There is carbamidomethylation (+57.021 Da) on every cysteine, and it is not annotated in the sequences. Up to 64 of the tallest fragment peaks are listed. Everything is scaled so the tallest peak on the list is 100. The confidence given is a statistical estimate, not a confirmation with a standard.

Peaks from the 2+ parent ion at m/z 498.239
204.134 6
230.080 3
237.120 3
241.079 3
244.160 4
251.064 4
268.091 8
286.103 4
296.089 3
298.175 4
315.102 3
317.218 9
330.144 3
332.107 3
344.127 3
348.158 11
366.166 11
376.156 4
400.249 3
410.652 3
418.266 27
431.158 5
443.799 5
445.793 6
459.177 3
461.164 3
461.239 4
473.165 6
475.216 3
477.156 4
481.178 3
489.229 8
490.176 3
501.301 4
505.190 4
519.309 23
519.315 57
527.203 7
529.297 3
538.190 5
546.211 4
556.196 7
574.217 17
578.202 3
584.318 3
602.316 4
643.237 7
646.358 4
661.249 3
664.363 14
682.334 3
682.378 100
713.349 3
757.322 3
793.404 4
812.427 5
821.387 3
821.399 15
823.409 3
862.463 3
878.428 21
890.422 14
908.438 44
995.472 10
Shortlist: {"N(-nh3)SEYTTIGK": "75%", "something else": "25%"}
Annotated peaks:
* 204.134 = y2
* 317.218 = y3
* 418.266 = y4
* 519.315 = y5
* 682.378 = y6
* 477.156 = b4
* 578.202 = b5
* 400.249 = y4-H2O
* 501.301 = y5-H2O
* 664.363 = y6-H2O
* 793.404 = y7-H2O
* 296.089 = b3-H2O
* 661.249 = b6-H2O
* 286.103 = a3
* 489.229 = prec-H2O++
* 995.472 = prec
* 348.158 = internal YTT-H2O
* 366.166 = internal YTT

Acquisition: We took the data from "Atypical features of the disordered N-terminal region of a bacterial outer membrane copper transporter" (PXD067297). The sample analysed here came from Caulobacter vibrioides NA1000. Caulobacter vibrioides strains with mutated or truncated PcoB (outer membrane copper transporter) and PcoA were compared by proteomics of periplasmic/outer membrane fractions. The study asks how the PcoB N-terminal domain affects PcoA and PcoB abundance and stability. The sample: strain: NA1000; medium: PYE. The proteins had been digested by trypsin. Mass spectrometer: timsTOF Pro.